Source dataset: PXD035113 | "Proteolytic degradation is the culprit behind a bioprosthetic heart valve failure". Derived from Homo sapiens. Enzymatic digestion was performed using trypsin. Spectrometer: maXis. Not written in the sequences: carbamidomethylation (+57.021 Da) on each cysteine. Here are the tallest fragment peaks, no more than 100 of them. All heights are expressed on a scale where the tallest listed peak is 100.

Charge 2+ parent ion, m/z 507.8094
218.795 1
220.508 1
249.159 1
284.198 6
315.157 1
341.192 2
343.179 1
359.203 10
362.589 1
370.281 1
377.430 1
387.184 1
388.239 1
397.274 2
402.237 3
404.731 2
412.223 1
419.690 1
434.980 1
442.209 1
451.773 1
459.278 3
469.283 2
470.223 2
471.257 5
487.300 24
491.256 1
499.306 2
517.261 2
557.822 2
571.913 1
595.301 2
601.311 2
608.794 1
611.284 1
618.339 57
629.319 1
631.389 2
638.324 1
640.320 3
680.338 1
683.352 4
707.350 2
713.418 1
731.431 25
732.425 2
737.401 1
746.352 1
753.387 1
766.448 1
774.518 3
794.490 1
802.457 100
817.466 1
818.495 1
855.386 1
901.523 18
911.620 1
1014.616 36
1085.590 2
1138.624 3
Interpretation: IVALMKPSR
How sure: almost certain
Modifications: none
Calculated mass: 1013.6056 Da
Error: -1.3 ppm
Cleavages seen: 6 of 8
Order not shown by the fragments: P7-R9
Peak identities: 802.457 y7, 618.339 y5, 1014.616 precursor, 731.431 y6, 487.300 y4, 901.523 y8, 359.203 y3, 284.198 b3, 341.192 y3-H2O, 499.306 precursor-NH3++, 469.283 y4-H2O, 397.274 b4, 601.311 y5-NH3, 713.418 y6-H2O